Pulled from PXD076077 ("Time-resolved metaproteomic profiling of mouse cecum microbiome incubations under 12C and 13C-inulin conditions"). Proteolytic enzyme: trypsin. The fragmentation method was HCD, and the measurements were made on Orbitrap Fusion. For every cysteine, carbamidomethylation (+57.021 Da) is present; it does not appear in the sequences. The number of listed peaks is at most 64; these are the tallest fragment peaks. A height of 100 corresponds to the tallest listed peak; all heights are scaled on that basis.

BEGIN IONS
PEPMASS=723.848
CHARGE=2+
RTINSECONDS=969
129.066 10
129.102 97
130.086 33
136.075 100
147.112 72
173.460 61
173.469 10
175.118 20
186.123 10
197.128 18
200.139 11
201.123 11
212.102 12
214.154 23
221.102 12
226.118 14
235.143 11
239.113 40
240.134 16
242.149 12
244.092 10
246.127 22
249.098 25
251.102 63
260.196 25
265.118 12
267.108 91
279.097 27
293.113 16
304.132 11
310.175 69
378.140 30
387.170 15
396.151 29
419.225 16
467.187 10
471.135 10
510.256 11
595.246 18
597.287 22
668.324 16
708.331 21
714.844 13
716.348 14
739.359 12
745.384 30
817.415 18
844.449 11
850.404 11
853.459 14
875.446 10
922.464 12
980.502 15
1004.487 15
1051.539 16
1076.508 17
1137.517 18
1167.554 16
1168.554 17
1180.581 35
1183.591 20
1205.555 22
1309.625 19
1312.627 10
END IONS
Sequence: HEEAGALAASAEYK
Assignment confidence: very strong
Formula: C62H95N17O23 | Monoisotopic mass: 1445.6787 Da | Bonds covered: 11 of 13 | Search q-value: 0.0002 | Neutral mass: 1445.681 Da
Fragment matches:
imm. Y: 136.075
y1-H2O: 129.102
b2: 267.108
y1: 147.112
y2: 310.175
a2: 239.113
y12: 1180.581
y1-NH3: 130.086
b3-H2O: 378.140
b3: 396.151
b2-H2O: 249.098
y5: 597.287
b7: 708.331
y13: 1309.625
b6: 595.246
b12: 1137.517
y6: 668.324
y11: 1051.539
internal EY: 293.113
y10: 980.502
precursor-H2O++: 714.844
internal GAL: 242.149
internal EY-CO: 265.118
y7: 739.359
b9: 850.404
y4: 510.256
internal AG: 129.066
b4: 467.187